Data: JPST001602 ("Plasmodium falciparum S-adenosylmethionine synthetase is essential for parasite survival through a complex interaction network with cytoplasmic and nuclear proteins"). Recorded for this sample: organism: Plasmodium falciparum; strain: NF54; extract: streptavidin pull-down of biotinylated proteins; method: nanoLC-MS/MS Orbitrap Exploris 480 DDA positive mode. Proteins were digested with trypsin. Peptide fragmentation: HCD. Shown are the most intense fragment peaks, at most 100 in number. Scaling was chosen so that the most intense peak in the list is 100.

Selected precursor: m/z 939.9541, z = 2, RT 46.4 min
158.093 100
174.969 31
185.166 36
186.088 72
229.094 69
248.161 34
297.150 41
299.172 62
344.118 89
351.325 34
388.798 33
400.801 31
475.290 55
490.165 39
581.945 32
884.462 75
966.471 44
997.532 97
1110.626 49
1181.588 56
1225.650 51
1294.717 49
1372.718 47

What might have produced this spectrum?
  NNDYFDIISLNEFFK, probability 99%

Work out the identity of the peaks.
884.462  y7
997.532  y8
1110.626  y9
1225.650  y10
1372.718  y11
229.094  b2
344.118  b3
490.165  b4-NH3

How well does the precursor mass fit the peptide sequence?
Theoretical m/z 939.9491; mass error +5.4 ppm.

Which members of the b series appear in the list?
b2 and b3.

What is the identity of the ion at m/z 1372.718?
Ion y11 is the peak at m/z 1372.718: the last 11 residues (FDIISLNEFFK), charge 1+.

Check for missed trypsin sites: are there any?
No missed sites.